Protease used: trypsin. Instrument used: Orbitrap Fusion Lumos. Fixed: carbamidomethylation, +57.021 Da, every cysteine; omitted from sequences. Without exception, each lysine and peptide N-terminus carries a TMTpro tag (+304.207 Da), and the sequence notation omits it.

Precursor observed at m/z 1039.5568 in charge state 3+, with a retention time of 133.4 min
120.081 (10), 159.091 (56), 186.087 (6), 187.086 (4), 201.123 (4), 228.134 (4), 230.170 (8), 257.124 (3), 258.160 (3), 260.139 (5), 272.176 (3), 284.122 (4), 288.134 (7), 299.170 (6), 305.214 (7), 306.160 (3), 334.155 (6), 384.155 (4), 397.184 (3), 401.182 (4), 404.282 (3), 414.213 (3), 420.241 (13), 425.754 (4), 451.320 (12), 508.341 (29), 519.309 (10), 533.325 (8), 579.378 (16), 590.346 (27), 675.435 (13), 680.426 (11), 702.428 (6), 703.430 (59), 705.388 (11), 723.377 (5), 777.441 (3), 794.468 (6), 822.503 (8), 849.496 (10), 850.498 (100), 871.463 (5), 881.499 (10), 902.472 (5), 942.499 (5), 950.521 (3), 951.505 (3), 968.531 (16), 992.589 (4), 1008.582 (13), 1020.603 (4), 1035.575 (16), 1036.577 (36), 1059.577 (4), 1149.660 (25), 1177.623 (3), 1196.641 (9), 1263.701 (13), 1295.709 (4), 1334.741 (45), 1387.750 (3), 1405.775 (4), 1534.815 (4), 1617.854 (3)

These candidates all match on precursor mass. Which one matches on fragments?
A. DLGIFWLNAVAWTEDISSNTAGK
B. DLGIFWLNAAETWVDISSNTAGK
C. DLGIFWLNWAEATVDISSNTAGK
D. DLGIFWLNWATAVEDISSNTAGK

Candidate B: DLGIFWLNAAETWVDISSNTAGK. b and y ions that find a matching peak: 17 for A, 20 for B, 17 for C and 16 for D.

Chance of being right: 99%
What each peak is:
ion	m/z
y1 +K	451.320
y2 +G	508.341
y3 +A	579.378
y4 +T	680.426
y5 +N	794.468
y6 +S	881.499
y7 +S	968.531
y9 +DI	1196.641
y10 +V	1295.709
b1 +D	420.241
b2 +L	533.325
b3 +G	590.346
b4 +I	703.430
b5 +F	850.498
b6 +W	1036.577
b7 +L	1149.660
b8 +N	1263.701
b9 +A	1334.741
b10 +A	1405.775
b11 +E	1534.815
y5-NH3	777.441
y7-H2O	950.521
y7-NH3	951.505
b12-H2O	1617.854
a4	675.435
a5	822.503
a6	1008.582
internal NA	186.087
internal IS	201.123
internal LN	228.134
internal NAA	257.124
internal TW-CO	260.139
internal TW	288.134
internal LNA	299.170
internal FW-CO	306.160
internal FW	334.155
internal WVD	401.182
internal WLN	414.213
immonium F	120.081
immonium W	159.091
cleaved tag	305.214